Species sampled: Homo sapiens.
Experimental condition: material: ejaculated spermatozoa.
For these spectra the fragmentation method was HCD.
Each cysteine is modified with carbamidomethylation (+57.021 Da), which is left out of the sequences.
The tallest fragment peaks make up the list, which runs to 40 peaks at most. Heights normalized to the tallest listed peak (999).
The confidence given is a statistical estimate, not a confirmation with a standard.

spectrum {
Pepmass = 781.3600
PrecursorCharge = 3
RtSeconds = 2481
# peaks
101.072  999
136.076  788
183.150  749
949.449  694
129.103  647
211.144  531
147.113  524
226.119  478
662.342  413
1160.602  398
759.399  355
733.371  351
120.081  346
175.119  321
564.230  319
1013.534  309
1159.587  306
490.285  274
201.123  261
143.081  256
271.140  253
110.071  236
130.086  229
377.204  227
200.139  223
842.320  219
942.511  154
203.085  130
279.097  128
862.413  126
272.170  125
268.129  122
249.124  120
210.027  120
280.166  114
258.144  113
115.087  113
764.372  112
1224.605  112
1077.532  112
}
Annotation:
mz,ion
147.11,y1
377.20,y3
490.29,y4
662.34,y6
733.37,y7
862.41,y8
949.45,y9
1159.59,y11
143.08,b2
271.14,b3
129.10,y1-H2O
130.09,y1-NH3
258.14,y2-H2O
115.09,a2
564.23,internal PTSYD
101.07,Imm-Q
136.08,Imm-Y
Match: AAQPTSYDYDAPLSEAGDLTEK
Confidence: 0.90
Calculated mass: 2341.0598 Da | Explained intensity: 53% | Protein: Beta-galactosidase (GLB1, P16278) | Taxon: Homo sapiens | Observed mass: 2341.058 Da | Residues the ladder does not order: P4-A11, P12-L13, G17-D18, T20-E21